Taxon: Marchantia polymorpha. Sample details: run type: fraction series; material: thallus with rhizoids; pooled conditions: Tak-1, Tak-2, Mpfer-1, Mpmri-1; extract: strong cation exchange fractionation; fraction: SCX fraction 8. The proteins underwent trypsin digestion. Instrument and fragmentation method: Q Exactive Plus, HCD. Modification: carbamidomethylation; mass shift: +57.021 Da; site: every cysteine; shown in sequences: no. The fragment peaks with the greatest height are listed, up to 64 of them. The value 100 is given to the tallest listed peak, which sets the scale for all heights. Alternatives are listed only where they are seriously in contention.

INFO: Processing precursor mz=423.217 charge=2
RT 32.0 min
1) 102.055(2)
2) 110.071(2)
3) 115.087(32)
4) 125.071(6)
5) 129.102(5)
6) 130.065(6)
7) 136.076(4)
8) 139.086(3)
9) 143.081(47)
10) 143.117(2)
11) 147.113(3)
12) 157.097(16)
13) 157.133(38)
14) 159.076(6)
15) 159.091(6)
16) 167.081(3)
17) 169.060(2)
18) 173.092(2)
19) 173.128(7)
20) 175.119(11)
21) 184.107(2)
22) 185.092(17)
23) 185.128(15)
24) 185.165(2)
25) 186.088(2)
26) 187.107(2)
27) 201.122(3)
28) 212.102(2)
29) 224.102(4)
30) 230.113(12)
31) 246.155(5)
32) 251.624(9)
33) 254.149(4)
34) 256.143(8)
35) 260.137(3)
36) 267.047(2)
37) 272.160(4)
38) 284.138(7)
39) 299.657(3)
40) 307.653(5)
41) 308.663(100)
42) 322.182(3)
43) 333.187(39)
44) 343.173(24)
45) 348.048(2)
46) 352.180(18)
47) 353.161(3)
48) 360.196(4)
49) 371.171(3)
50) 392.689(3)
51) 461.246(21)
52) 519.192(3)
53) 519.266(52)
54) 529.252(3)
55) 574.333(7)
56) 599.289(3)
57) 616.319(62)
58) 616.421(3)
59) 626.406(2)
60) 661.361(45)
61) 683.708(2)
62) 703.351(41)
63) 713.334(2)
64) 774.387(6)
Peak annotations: 115.09 = a2, 125.07 = b2-H2O, 143.08 = b2, 157.10 = int. SP-CO, 159.08 = int. AS, 159.09 = immonium W, 167.08 = int. SP-H2O, 175.12 = y1, 185.09 = int. SP, 212.10 = b3-H2O, 230.11 = b3, 246.16 = y2, 251.62 = y4-NH3(2+), 256.14 = int. PW-CO, 260.14 = y4(2+), 284.14 = int. PW, 299.66 = y5-H2O(2+), 308.66 = y5(2+), 333.19 = y3, 343.17 = y6-H2O(2+), 352.18 = y6(2+), 353.16 = int. SPW-H2O, 371.17 = int. SPW, 519.27 = y4, 599.29 = y5-NH3, 616.32 = y5, 703.35 = y6, 774.39 = y7
Call: AASPWSAR
Confidence: 99%
Mods: none
Monoisotopic mass: 844.4192 Da
Share of listed intensity explained: 71%
Bonds covered: 7 of 7
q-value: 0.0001
Protein match: MI domain-containing protein (AXG93_960s1220, A0A176VG49)
Taxon: Marchantia polymorpha
Measured neutral mass: 844.419 Da
Order taken from the database: none